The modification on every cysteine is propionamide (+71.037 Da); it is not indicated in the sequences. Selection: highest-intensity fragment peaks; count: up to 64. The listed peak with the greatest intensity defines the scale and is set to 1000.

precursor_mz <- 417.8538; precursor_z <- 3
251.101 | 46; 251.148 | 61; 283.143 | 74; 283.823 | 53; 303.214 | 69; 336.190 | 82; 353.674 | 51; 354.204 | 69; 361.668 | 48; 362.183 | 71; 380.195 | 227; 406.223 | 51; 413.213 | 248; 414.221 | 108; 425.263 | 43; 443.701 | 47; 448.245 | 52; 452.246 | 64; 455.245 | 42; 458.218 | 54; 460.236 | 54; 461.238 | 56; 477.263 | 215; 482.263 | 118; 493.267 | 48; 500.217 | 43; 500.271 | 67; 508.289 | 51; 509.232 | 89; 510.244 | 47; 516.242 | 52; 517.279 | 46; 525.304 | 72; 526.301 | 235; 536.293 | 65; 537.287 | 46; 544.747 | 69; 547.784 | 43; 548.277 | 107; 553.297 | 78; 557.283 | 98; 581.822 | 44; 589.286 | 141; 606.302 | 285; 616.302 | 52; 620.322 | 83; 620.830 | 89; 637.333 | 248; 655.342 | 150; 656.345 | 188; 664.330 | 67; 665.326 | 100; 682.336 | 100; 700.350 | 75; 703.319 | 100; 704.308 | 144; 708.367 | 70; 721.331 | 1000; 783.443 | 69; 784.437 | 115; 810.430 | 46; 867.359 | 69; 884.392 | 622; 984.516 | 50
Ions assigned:
303.214 → y2+
477.263 → y3+
606.302 → y4+
721.331 → y5+
884.392 → y6+
516.242 → y7++
544.747 → y8++
460.236 → y3-NH3+
589.286 → y4-NH3+
703.319 → y5-H2O+
704.308 → y5-NH3+
867.359 → y6-NH3+
Ranking:
#1 YGFYDECKR, probability 0.99
Formula: C56H78N14O17S | Calculated monoisotopic mass: 1250.5390 Da | Bonds covered: 7 of 8 | Neutral mass: 1250.540 Da | Specificity: one end was not made by the enzyme

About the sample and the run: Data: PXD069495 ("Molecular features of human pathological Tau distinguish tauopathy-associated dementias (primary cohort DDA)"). The biological material was derived from Homo sapiens. Proteins were cut into peptides with trypsin. Note that the instrument was timsTOF Pro.